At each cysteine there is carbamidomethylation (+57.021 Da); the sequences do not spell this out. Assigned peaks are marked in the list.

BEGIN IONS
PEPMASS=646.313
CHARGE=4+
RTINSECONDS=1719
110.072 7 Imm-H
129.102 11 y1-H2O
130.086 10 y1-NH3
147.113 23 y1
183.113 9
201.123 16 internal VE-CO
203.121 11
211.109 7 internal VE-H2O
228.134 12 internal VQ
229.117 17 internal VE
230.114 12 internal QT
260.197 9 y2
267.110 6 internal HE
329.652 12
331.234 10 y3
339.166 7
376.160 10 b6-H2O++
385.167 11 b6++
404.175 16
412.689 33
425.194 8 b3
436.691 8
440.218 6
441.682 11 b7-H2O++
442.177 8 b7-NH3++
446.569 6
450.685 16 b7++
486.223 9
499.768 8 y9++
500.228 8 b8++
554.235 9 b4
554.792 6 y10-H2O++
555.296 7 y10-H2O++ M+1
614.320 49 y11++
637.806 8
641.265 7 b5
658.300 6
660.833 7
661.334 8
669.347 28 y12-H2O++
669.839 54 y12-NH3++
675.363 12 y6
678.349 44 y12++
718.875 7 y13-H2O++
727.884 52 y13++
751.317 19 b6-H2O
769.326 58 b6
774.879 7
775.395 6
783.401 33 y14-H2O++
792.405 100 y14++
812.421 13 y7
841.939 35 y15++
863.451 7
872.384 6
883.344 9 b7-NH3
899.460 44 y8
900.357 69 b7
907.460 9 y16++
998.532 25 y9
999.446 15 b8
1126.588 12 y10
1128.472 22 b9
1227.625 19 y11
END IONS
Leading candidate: TWHESQMVEVQTQVSHNTEALK
Confidence: 99%
PTMs: none
Calculated mass: 2581.2231 Da
Share of listed intensity explained: 85%
Bond coverage: 17 of 21
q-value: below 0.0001
Measured neutral mass: 2581.223 Da
Order not shown by the fragments: T1-H3, N17-E19

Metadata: Organism: Scophthalmus maximus. Experimental condition: material: liver lipid droplets; time: 48 hours post-injection; treatment: PBS injection (control). The proteins had been digested by trypsin. Instrument: Q Exactive HF; fragmentation: HCD.